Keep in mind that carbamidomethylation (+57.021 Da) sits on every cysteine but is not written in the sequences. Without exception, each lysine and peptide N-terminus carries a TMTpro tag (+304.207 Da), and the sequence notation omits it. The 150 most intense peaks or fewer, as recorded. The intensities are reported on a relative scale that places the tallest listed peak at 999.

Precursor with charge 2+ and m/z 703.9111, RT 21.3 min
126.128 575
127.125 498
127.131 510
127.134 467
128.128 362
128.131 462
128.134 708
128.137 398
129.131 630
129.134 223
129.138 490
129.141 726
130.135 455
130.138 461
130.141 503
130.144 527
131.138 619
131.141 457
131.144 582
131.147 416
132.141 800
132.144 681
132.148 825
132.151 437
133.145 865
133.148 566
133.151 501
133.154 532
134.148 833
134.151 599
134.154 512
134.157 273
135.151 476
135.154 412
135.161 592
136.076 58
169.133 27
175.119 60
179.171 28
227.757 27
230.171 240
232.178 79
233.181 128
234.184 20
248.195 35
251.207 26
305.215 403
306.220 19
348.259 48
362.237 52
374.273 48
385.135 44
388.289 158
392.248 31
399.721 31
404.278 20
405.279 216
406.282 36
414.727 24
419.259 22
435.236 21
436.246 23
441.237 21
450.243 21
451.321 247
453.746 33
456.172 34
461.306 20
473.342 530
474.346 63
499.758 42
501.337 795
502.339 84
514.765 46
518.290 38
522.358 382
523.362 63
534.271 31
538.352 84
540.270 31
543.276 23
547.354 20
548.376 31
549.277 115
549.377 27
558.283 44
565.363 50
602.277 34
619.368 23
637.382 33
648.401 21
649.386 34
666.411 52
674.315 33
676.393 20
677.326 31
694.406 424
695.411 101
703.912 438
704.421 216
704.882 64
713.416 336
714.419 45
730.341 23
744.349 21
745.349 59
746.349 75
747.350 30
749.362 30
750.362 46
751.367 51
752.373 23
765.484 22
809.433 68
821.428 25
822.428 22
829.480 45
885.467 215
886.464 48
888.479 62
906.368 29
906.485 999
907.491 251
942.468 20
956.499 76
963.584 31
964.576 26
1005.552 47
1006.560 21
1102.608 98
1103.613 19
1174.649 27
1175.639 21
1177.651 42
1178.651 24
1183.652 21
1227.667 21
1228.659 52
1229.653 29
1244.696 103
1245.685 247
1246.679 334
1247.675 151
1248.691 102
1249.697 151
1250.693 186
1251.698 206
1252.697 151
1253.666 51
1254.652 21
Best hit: PVPDGDAK, 99%
Modifications: only the fixed ones; Monoisotopic mass: 1405.8062 Da; Precursor mass error: +1.0 ppm; Backbone bonds with an ion: 7 of 7; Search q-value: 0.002; Organism: Homo sapiens
Fragment ions:
* 906.485 = y6
* 133.145 = reporter ion
* 134.148 = reporter ion
* 132.148 = reporter ion
* 132.141 = reporter ion
* 501.337 = b2
* 129.141 = reporter ion
* 128.134 = reporter ion
* 132.144 = reporter ion
* 129.131 = reporter ion
* 131.138 = reporter ion
* 134.151 = reporter ion
* 135.161 = reporter ion
* 131.144 = reporter ion
* 126.128 = reporter ion
* 133.148 = reporter ion
* 133.154 = reporter ion
* 473.342 = a2
* 130.144 = reporter ion
* 134.154 = reporter ion
* 127.131 = reporter ion
* 130.141 = reporter ion
* 133.151 = reporter ion
* 127.125 = reporter ion
* 129.138 = reporter ion
* 135.151 = reporter ion
* 127.134 = reporter ion
* 128.131 = reporter ion
* 130.138 = reporter ion
* 131.141 = reporter ion
* 130.135 = reporter ion
* 703.912 = prec++
* 132.151 = reporter ion
* 694.406 = y4
* 131.147 = reporter ion
* 135.154 = reporter ion
* 305.215 = tag ion
* 128.137 = reporter ion
* 522.358 = y2
* 128.128 = reporter ion
* 713.416 = b4
* 134.157 = reporter ion
* 907.491 = y6 iso1
* 451.321 = y1
* 129.134 = reporter ion
* 885.467 = b6
* 695.411 = y4 iso1
* 502.339 = b2 iso1
* 956.499 = b7
* 809.433 = y5
* 523.362 = y2 iso1
* 474.346 = a2 iso1
* 888.479 = y6-H2O
* 374.273 = a1
* 886.464 = b6 iso1
* 1005.552 = y7
* 714.419 = b4 iso1
* 385.135 = int. PDGD
* 456.172 = int. PDGDA
* 637.382 = y3
* 453.746 = y6++
* 619.368 = y3-H2O
* 1006.560 = y7 iso1
* 676.393 = y4-H2O
* 306.220 = tag ion iso1

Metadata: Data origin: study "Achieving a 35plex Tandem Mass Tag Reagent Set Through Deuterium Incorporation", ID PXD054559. Material from Homo sapiens was analysed. Conditions of this sample: material: cells. Enzymatic digestion was performed using trypsin. Ion dissociation was performed by HCD.